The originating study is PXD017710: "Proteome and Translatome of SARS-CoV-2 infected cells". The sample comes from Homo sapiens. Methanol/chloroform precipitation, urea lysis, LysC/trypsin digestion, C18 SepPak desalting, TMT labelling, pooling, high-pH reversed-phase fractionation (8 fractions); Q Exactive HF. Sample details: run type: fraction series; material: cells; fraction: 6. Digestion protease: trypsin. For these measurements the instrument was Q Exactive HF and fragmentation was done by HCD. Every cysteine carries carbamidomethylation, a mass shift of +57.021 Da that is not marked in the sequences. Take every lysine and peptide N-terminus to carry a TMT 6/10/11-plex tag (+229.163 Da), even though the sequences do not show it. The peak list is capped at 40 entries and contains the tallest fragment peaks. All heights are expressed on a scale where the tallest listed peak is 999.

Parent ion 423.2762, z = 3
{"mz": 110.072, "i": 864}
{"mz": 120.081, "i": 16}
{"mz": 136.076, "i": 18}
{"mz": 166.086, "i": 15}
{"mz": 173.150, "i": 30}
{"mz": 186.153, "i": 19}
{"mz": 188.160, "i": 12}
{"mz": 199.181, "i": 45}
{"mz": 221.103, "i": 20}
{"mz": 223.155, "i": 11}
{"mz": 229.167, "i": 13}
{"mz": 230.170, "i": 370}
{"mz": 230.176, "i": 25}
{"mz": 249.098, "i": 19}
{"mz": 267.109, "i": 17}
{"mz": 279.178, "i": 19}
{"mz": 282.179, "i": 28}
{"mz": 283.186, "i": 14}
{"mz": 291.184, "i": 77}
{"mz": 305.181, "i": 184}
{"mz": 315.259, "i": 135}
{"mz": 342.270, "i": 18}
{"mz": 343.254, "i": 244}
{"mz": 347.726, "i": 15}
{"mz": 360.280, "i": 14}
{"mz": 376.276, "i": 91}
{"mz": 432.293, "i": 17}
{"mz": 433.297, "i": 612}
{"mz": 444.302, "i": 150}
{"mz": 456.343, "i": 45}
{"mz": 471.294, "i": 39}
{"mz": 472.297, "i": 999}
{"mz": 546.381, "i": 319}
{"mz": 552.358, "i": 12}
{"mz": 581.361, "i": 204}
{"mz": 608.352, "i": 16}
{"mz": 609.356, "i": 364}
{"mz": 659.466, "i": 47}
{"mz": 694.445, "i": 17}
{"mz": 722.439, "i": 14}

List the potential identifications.
IEHLIGK 0.99

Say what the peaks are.
110.072 immonium H | 230.170 tag ion | 249.098 internal EH-H2O | 267.109 internal EH | 305.181 b(3)^2 | 315.259 a(1) | 343.254 b(1) | 376.276 y(1) | 433.297 y(2) | 444.302 a(2) | 472.297 b(2) | 546.381 y(3) | 581.361 a(3) | 609.356 b(3) | 659.466 y(4) | 694.445 a(4) | 722.439 b(4)

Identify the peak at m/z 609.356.
m/z 609.356 is labelled b(3), which refers to the first 3 residues (IEH), charge 1+.

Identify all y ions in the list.
y1, y2, y3 and y4.

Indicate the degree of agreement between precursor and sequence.
Computed m/z 423.2761, giving +0.2 ppm error.

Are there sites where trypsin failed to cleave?
Count: 0.